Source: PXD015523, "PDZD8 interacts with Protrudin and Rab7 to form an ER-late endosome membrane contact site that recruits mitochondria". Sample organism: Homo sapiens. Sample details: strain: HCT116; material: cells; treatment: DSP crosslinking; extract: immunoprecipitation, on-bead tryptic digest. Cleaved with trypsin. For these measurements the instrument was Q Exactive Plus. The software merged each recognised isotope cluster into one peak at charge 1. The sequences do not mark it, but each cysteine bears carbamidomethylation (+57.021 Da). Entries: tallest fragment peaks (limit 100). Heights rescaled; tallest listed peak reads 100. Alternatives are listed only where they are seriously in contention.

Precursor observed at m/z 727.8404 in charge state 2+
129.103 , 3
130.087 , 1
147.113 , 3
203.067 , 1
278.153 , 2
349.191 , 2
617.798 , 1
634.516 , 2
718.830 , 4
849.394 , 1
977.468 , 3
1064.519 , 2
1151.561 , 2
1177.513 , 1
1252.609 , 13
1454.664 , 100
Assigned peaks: y1 = 147.113, y2 = 278.153, y3 = 349.191, y7 = 849.394, y10 = 1151.561, y11 = 1252.609, b2 = 203.067, b11 = 1177.513, y1-H2O = 129.103, y1-NH3 = 130.087, y11-H2O 2+ = 617.798, prec-H2O 2+ = 718.830, prec = 1454.664
First choice: SDTSSKEIEEAMK (very strong)
Calculated mass: 1453.6606 Da | Mass error: +3.9 ppm | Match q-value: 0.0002 | Protein: Serine/arginine-rich splicing factor 11 (SRSF11, Q05519) | Position in protein: 212-224 | Taxon: Homo sapiens | Order taken from the database: S1-D2, S4-K6, E7-E10